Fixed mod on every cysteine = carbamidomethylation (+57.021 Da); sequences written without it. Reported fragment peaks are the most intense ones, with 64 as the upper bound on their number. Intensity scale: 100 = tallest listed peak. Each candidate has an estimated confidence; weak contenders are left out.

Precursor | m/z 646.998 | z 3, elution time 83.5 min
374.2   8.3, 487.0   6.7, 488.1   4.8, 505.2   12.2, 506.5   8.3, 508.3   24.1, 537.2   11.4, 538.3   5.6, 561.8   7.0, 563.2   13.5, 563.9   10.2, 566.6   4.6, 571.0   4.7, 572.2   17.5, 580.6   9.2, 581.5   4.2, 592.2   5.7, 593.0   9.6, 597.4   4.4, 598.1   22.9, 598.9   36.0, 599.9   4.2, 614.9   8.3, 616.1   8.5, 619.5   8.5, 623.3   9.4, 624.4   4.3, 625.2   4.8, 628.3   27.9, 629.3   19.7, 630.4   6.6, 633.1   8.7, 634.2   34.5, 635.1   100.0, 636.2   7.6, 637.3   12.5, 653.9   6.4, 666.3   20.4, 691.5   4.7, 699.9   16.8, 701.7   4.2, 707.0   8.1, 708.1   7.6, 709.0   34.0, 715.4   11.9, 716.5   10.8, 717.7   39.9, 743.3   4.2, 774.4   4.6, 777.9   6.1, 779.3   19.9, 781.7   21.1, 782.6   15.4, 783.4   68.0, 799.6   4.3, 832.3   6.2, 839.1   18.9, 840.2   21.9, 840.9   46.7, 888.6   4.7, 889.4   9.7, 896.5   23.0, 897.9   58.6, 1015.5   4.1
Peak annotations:
* 374.2 = b4
* 487.0 = b5-18
* 505.2 = b5
* 508.3 = y9(2+)
* 537.2 = y5
* 580.6 = b10(2+)
* 598.9 = y15(3+)
* 616.1 = b6-17
* 628.3 = b11-18(2+) or y16(3+)
* 633.1 = b6
* 637.3 = b11(2+)
* 653.9 = y11(2+)
* 666.3 = y6
* 701.7 = b12(2+)
* 717.7 = y12(2+)
* 779.3 = y7
* 783.4 = y13(2+)
* 840.9 = y14(2+)
* 897.9 = y15(2+)
* 1015.5 = y9
Sequences that fit: {"GSNDMQYQHVIETLIGK[Label:13C(6)]": 0.99}
Calculated mass: 1937.9612 Da
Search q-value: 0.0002
Taxon: Mus musculus

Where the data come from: Origin (species): Mus musculus. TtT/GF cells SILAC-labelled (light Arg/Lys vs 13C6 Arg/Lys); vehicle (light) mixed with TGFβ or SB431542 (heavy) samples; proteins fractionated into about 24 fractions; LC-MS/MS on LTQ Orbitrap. Sample details: strain: TtT/GF; material: cultured cells; silac mix: vehicle (light) and SB431542 TGFβ receptor I inhibitor (heavy); fraction: fraction 8. Proteolytic enzyme: trypsin. Run on LTQ Orbitrap. Fragments were measured at unit resolution, so match them within 0.5 m/z.